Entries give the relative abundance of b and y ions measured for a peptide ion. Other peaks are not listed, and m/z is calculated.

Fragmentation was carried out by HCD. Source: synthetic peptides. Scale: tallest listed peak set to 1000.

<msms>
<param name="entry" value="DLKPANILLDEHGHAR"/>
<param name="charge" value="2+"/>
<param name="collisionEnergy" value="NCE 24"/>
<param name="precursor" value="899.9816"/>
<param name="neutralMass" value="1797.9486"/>
<x>721.879 1442.750 842.468 706.338 1047.533 785.926 1093.625 821.365 577.295 752.430 934.449 357.213 175.119 1274.660 525.303 865.514 440.236 1345.697 1359.727</x>
<int>1000 820 530 320 310 210 190 160 130 130 130 100 90 70 60 60 50 50 40</int>
<annotation>"y13^2+" "y13" "y15^2+" "y6" "y9" "y14^2+" "b10" "y7" "y5" "b7" "y8" "b3" "y1" "y11" "b5" "b8" "y4" "y12" "b12"</annotation>
</msms>

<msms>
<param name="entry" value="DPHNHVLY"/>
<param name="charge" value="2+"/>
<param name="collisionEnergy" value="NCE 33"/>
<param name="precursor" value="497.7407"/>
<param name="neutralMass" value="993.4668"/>
<x>601.248 182.081 295.165 350.662 700.316 301.128 440.227 407.204 464.189 391.701 782.394 350.146</x>
<int>1000 700 470 460 330 320 290 160 100 90 80 70</int>
<annotation>"b5" "y1" "y2" "b6^2+" "b6" "b5^2+" "y7^2+" "b7^2+" "b4" "y6^2+" "y6" "b3"</annotation>
</msms>

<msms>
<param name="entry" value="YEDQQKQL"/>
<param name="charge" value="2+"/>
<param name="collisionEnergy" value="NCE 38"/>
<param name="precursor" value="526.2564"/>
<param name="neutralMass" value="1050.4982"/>
<x>293.113 388.255 408.140 132.102 260.160 536.199 759.400 664.257 516.314 888.442 920.411 644.373 792.352</x>
<int>1000 633 367 333 267 233 233 167 133 100 100 67 67</int>
<annotation>"b2" "y3" "b3" "y1" "y2" "b4" "y6" "b5" "y4" "y7" "b7" "y5" "b6"</annotation>
</msms>

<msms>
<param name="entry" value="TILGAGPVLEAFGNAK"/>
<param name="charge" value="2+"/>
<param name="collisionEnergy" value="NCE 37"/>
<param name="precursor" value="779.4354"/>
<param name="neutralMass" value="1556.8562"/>
<x>215.139 607.320 536.283 849.446 736.362 389.214 1102.589 1045.568 1230.648 218.150 332.193 147.113 523.287 948.515 385.245 1173.626 1343.732 328.223 456.282 610.356</x>
<int>1000 540 460 440 420 390 260 220 190 110 110 80 80 80 70 70 70 50 10 10</int>
<annotation>"b2" "y6" "y5" "y8" "y7" "y4" "y11" "y10" "y13" "y2" "y3" "y1" "y10^2+" "y9" "b4" "y12" "y14" "b3" "b5" "b7"</annotation>
</msms>

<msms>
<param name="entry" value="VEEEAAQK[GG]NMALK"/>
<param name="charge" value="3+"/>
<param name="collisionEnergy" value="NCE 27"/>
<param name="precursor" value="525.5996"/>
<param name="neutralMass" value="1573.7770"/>
<x>673.840 738.362 229.118 818.455 576.317 147.113 544.798 946.514 1017.551 509.279 609.319 260.197 331.234 1088.588 462.274 358.161 473.761 757.336 409.731 487.203 629.278 500.241</x>
<int>1000 870 850 450 440 420 380 330 260 230 230 220 190 160 130 100 100 60 50 50 50 40</int>
<annotation>"y11^2+" "y12^2+" "b2" "y6" "y5" "y1" "y9^2+" "y7" "y8" "y8^2+" "y10^2+" "y2" "y3" "y9" "y4" "b3" "y7^2+" "b7" "y6^2+" "b4" "b6" "b8^2+"</annotation>
</msms>

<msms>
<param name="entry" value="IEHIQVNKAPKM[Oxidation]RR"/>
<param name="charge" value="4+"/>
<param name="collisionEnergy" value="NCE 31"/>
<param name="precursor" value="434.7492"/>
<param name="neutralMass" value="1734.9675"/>
<x>703.403 606.350 498.621 478.255 175.119 622.356 508.793 720.404 481.775 541.635 380.193 387.724 678.898 352.205 451.771 243.134 558.327 493.277 621.336 774.440 331.220 321.519 452.935 311.171 415.240</x>
<int>1000 750 740 510 370 330 290 280 240 240 220 210 210 190 180 150 150 140 140 130 110 90 90 50 30</int>
<annotation>"y5" "y4" "y12^3+" "y3" "y1" "y10^2+" "y8^2+" "b6" "b8^2+" "y13^3+" "b3" "y6^2+" "y11^2+" "y5^2+" "y7^2+" "b2" "y9^2+" "b4" "b5" "y6" "y2" "b8^3+" "y11^3+" "b5^2+" "y10^3+"</annotation>
</msms>